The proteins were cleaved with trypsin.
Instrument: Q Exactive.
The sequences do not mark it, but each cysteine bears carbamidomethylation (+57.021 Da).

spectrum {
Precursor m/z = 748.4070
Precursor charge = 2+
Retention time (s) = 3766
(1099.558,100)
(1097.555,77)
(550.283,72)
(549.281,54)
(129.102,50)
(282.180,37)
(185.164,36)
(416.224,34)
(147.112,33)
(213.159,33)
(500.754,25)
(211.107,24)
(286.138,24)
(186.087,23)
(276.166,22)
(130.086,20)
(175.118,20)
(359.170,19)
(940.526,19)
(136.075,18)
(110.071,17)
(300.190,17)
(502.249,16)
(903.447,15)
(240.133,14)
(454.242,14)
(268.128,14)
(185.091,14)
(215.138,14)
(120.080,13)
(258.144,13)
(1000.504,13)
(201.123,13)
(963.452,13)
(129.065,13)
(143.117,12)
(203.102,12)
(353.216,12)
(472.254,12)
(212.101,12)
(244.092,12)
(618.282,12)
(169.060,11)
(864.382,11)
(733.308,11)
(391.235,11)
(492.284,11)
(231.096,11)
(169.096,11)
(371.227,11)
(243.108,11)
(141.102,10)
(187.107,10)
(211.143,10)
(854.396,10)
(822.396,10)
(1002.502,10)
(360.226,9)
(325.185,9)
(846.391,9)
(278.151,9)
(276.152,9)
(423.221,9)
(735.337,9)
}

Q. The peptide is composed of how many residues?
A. Peptide length = 14 residues.

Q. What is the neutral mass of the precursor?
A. The calculation (m/z − 1.00728) × 2 returns 1494.799 Da.

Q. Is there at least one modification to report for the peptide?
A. None.

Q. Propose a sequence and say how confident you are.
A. LVSVPPPSSQLDTR
Chance of being right: 0.99

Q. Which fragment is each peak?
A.
175.118,y1
276.166,y2
903.447,y8
1000.504,y9
500.754,y9^2+
1097.555,y10
549.281,y10^2+
213.159,b2
300.190,b3
282.180,b3-H2O
185.164,a2
391.235,int VPPP

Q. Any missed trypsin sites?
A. No.

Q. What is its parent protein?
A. Uncharacterized LOC115580108 (cntf, A0A671X2V2), residues 57 to 70.

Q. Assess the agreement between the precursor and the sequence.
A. The error is -3.2 ppm relative to the theoretical m/z of 748.4094.